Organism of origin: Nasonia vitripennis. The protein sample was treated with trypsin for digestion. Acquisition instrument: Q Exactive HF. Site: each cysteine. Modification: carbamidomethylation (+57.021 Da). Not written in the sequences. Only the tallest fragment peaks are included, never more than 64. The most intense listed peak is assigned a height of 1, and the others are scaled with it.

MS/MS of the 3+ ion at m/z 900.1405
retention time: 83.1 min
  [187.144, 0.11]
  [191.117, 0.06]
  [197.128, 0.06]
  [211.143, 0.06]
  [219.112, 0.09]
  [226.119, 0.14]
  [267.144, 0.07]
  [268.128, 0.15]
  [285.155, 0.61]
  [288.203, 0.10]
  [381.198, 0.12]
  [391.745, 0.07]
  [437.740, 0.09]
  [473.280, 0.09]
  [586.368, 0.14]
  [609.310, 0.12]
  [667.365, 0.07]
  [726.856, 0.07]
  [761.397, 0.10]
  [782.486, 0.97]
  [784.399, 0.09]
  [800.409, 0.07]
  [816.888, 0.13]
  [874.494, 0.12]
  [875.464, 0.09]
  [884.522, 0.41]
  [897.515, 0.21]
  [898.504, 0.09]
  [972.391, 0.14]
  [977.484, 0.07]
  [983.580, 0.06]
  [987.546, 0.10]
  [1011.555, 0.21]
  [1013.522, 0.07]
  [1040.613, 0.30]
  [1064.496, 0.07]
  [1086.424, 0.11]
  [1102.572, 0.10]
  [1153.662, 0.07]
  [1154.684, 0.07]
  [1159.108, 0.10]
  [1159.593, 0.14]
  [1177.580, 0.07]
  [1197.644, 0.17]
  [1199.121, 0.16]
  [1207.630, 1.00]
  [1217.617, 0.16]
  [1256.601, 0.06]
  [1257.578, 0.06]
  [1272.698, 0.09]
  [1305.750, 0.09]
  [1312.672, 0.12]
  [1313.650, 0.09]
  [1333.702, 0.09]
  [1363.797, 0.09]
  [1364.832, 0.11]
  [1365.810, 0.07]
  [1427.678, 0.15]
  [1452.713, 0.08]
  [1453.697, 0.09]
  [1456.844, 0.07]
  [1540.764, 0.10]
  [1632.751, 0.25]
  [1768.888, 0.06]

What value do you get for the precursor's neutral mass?
With 1.00728 as the proton mass, (m/z − 1.00728) × 3 = 2697.400 Da.

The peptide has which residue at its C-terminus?
R, that is, arginine.

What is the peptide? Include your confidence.
1. NGLPPITTHNIIDDWNDPVLNAIR 0.99

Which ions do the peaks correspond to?
288.203 y2 | 473.280 y4 | 586.368 y5 | 782.486 y7 | 391.745 y7++ | 897.515 y8 | 1011.555 y9 | 1197.644 y10 | 1312.672 y11 | 1427.678 y12 | 1540.764 y13 | 1159.108 y20++ | 1207.630 y21++ | 285.155 b3 | 875.464 y15-H2O++ | 1199.121 y21-NH3++ | 267.144 b3-H2O | 268.128 b3-NH3 | 197.128 internal PV | 211.143 internal LP

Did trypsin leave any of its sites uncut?
It has none.

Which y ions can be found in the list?
y2, y4, y5, y7, y8, y9, y10, y11, y12, y13, y20 and y21.

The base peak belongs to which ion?
m/z 1207.630 is y21++: the last 21 residues (PPITTHNIIDDWNDPVLNAIR), charge 2+.

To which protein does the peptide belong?
Glycogen [starch] synthase (A0A7M7R231), residues 449 to 472; it is shared, with other genes numbering 2.